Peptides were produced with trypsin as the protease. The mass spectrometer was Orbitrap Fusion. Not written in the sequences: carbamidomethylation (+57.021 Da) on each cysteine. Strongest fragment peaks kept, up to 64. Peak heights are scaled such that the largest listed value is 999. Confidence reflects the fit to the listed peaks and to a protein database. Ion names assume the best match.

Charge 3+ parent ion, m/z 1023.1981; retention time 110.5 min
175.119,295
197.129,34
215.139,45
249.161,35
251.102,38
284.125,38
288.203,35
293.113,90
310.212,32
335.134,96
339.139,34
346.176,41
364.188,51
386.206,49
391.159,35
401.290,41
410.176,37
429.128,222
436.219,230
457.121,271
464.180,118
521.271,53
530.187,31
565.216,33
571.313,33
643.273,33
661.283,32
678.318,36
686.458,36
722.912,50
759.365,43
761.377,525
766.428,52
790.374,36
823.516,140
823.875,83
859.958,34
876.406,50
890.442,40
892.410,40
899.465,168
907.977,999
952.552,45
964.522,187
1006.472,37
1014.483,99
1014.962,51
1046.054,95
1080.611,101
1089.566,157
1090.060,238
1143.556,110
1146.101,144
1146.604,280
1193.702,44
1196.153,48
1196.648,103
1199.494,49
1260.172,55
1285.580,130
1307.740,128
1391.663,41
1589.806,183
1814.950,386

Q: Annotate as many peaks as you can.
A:
175.119 y1 +R
288.203 y2 +I
401.290 y3 +L
686.458 y6 +SVV
823.516 y7 +H
952.552 y8 +E
1080.611 y9 +Q
1193.702 y10 +L
1307.740 y11 +N
722.912 y12++ +H
766.428 y13++ +S
1814.950 y16 +PGE
907.977 y16++
964.522 y17++ +I
1046.054 y18++ +Y
1089.566 y19++ +S
1146.101 y20++ +I
1260.172 y22++ +EV
215.139 b2 +LT
386.206 b4 +NG
678.318 b6 +YE
899.465 y16-NH3++
197.129 b2-H2O
661.283 b6-NH3
759.365 b7-H2O
251.102 internal-SY
284.125 internal-PGE
293.113 internal-YE
335.134 internal-NGY
339.139 internal-SHN
346.176 internal-ISY-H2O
364.188 internal-ISY
464.180 internal-NGYE
1090.060 y19++ M+1
1146.604 y20++ M+1

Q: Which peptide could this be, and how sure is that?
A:
1) LTNGYEVISYIPGESHNLQEHSVVLIR | secure

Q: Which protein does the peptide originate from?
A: Small ribosomal subunit protein uS12 (rpsL, Q5LMR2, Ruegeria pomeroyi), residues 57 to 83.

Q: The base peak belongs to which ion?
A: The peak at m/z 907.977 belongs to y16++, i.e. the last 16 residues (PGESHNLQEHSVVLIR), charge 2+.

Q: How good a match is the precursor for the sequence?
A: The deviation from the calculated m/z of 1023.1998 is -1.6 ppm.

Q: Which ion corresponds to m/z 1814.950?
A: The ion at m/z 1814.950 is y16, corresponding to the last 16 residues (PGESHNLQEHSVVLIR), charge 1+.